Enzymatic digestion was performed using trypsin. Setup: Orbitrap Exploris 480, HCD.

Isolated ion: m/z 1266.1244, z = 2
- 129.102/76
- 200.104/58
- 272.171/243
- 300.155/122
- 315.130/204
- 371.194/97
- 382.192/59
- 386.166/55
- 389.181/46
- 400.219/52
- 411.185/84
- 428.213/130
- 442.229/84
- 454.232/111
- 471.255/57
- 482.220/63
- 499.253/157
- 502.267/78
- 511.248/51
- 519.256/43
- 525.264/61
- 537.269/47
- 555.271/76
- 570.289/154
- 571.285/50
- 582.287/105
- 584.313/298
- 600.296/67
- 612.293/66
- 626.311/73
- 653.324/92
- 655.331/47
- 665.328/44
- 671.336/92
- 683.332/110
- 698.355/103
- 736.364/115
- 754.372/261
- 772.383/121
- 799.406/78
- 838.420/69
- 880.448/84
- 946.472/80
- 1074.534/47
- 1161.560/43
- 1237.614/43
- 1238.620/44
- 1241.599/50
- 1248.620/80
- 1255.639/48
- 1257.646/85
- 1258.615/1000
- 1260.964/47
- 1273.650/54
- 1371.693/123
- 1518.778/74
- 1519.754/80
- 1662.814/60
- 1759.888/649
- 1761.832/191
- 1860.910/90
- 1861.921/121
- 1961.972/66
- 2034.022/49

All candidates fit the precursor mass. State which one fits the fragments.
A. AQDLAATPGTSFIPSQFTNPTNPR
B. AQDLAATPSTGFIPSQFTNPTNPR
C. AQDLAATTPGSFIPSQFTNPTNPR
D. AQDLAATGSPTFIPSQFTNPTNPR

The peptide is AQDLAATTPGSFIPSQFTNPTNPR (C). A count of matched b and y ions gives 19 for A, 19 for B, 23 for C and 19 for D.

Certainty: 90%
Interpreted peaks: {"1258.615": "y11", "1759.888": "y16", "584.313": "y5", "754.372": "b8-H2O", "272.171": "y2", "315.130": "b3", "499.253": "b5", "570.289": "b6", "428.213": "b4", "1371.693": "y12", "300.155": "internal DLA", "1861.921": "y17+i", "772.383": "b8", "698.355": "y6", "371.194": "internal DLAA", "671.336": "b7", "653.324": "b7-H2O", "1860.910": "y17", "411.185": "b4-NH3", "880.448": "y16^2", "946.472": "y8", "502.267": "internal PGSFI", "799.406": "y7", "1518.778": "y13", "1961.972": "y18", "482.220": "b5-NH3", "1662.814": "y15", "200.104": "b2", "471.255": "a5", "1273.650": "b13", "400.219": "a4", "1241.599": "y11-NH3", "1255.639": "b13-H2O", "1074.534": "y9", "389.181": "internal PGSF", "1161.560": "y10"}